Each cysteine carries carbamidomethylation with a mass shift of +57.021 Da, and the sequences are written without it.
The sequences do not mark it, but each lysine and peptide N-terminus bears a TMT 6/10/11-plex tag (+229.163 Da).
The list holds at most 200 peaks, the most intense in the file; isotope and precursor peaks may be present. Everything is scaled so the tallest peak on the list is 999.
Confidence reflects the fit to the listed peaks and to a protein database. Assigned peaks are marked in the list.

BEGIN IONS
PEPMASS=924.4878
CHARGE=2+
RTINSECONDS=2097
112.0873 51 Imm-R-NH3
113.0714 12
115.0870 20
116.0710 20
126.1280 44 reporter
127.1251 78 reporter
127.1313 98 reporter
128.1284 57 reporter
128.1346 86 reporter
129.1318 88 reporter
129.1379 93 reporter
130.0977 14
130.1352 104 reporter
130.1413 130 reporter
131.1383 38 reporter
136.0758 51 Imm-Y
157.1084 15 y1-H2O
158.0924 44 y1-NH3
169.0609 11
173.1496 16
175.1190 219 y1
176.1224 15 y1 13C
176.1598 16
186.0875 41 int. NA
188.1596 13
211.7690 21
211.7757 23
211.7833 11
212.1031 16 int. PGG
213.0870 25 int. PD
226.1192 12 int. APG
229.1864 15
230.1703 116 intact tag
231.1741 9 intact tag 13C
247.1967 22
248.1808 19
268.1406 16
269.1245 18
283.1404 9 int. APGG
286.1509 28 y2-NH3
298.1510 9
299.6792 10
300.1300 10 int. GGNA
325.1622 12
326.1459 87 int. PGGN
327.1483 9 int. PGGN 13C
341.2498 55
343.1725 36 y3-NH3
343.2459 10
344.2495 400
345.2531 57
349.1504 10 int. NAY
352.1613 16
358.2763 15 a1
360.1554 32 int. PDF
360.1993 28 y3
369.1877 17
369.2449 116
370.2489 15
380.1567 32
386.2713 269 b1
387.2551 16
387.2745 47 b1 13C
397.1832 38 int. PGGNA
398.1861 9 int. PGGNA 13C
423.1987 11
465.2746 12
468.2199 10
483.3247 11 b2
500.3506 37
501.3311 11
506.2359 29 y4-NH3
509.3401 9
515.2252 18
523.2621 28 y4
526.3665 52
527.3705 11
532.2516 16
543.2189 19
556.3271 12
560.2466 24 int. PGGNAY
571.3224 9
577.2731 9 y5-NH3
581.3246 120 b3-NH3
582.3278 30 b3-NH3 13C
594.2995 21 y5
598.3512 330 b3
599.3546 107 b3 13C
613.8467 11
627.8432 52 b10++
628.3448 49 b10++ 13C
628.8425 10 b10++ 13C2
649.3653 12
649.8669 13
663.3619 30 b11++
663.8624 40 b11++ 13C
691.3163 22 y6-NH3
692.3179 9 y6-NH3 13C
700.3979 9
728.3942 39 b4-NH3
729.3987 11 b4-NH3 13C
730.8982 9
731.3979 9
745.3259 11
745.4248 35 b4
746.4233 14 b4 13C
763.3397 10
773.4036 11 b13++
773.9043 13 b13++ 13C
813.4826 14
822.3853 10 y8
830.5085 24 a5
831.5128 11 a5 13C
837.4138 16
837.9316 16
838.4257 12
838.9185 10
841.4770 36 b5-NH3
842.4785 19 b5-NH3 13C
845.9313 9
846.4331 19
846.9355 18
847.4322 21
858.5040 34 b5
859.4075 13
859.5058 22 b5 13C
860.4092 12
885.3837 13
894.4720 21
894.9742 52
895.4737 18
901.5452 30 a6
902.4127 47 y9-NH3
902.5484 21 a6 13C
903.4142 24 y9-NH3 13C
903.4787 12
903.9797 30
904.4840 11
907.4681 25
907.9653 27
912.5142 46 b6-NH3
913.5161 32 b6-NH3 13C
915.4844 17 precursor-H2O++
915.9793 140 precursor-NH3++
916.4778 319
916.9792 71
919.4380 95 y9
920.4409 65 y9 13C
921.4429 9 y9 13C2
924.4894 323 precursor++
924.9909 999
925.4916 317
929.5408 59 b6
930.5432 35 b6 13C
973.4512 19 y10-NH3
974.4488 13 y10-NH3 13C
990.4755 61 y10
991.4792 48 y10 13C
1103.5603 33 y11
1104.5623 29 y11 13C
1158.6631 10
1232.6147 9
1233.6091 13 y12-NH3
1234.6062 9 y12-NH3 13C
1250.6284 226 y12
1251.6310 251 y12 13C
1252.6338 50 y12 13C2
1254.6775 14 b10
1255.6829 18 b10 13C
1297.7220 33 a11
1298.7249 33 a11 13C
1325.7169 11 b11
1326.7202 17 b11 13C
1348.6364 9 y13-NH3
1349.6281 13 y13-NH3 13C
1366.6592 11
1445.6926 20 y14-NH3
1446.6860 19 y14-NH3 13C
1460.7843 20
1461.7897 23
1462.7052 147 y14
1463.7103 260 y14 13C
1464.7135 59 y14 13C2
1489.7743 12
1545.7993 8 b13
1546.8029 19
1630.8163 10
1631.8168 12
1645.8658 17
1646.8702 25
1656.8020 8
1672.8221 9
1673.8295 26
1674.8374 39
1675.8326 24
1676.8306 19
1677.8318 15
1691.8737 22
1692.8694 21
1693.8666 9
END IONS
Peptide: RPDFIAPGGNAYGQR (0.99)
Mods: only the fixed ones | Theoretical neutral mass: 1846.9641 Da | Precursor error: -1.7 ppm | Matched intensity: 60% | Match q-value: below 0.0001 | Neutral mass: 1846.961 Da | Order not shown by the fragments: G8-N10

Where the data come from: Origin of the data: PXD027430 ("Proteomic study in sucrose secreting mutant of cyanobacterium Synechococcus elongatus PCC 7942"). Species sampled: Synechococcus elongatus PCC 7942 = FACHB-805. Recorded for this sample: strain: PCC 7942. Proteolysis: trypsin. Acquisition instrument: Q Exactive HF.